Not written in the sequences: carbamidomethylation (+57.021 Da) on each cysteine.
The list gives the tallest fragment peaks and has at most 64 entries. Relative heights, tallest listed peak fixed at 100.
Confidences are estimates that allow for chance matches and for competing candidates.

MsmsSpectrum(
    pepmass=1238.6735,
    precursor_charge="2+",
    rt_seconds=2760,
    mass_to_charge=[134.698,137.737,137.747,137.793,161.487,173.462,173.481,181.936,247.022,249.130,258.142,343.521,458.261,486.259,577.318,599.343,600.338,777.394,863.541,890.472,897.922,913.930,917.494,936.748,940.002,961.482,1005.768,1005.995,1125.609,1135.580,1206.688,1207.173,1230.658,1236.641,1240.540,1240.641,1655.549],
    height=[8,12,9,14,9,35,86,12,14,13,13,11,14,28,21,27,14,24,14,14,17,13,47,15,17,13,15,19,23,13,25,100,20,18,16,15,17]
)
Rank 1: VETGVIKPGM[Oxidation]IVTFAPSGVTTEVK
Probability correct: 90%
Chemical formula: C111H186N26O35S | Theoretical neutral mass: 2475.3295 Da | Precursor mass error: +1.2 ppm | Intensity explained: 21% | Backbone bonds with an ion: 6 of 23 | Measured neutral mass: 2475.332 Da
Identified fragments:
y4-H2O	458.26
b5	486.26
y5	577.32
b6	599.34
y9	917.49
y11	1135.58
y12	1236.64

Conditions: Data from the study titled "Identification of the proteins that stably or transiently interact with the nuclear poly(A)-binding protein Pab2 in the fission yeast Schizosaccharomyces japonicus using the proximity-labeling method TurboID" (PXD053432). In terms of species, the sample is from Schizosaccharomyces japonicus. The study asks which proteins stably or transiently associate with the nuclear poly(A)-binding protein Pab2 in fission yeast Schizosaccharomyces japonicus, as part of work on Pab2's role in centromeric heterochromatin. Biotinylated proteins from a strain expressing Pab2-TurboID were compared with those from the untagged parental strain. The sample: material: vegetative cells; genotype: parental strain (untagged); treatment: no bait (parental control); extract: streptavidin enrichment of biotinylated proteins. Proteins were subjected to digestion with trypsin. Data were collected with HCD fragmentation on Orbitrap Fusion.